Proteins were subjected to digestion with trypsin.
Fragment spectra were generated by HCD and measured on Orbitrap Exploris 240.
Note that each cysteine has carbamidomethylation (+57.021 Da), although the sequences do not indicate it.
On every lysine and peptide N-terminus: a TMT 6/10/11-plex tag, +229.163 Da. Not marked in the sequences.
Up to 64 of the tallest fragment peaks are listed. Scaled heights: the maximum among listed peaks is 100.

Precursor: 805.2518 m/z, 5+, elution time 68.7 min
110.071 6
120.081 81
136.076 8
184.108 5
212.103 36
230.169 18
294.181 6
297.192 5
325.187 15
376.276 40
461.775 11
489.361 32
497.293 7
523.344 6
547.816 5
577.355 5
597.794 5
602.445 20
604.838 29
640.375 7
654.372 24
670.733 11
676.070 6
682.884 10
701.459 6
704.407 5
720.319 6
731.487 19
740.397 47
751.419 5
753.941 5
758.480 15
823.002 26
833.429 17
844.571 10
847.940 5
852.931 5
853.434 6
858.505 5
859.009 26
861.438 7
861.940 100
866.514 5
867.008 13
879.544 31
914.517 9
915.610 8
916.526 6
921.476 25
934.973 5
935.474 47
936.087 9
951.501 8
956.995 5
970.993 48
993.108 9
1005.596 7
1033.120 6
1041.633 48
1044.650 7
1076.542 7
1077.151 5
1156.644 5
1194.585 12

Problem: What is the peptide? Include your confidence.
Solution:
1) YGKDATNVGDEGGFAPNILENKEALELLK, probability 0.99

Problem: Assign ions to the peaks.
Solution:
376.28 → y1
489.36 → y2
602.45 → y3
731.49 → y4
844.57 → y5
915.61 → y6
1044.65 → y7
701.46 → y8^2
758.48 → y9^2
823.00 → y10^2
879.54 → y11^2
936.09 → y12^2
993.11 → y13^2
1041.63 → y14^2
1077.15 → y15^2
461.78 → b4^2
497.29 → b5^2
547.82 → b6^2
604.84 → b7^2
654.37 → b8^2
682.88 → b9^2
740.40 → b10^2
833.43 → b12^2
861.94 → b13^2
935.47 → b14^2
970.99 → b15^2
1076.54 → b17^2
1033.12 → y14-17^2
852.93 → b13-18^2
853.43 → b13-17^2
184.11 → int PN-28
212.10 → int PN
325.19 → int PNI
120.08 → imm(F)
136.08 → imm(Y)
230.17 → tag ion

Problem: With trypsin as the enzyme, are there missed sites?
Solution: It contains 2, located after K3 and K22.

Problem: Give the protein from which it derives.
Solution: Alpha-enolase (Eno1, P17182), residues 200 to 228.

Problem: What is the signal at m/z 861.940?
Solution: The signal at m/z 861.940 is annotated b13^2: the first 13 residues (YGKDATNVGDEGG), charge 2+.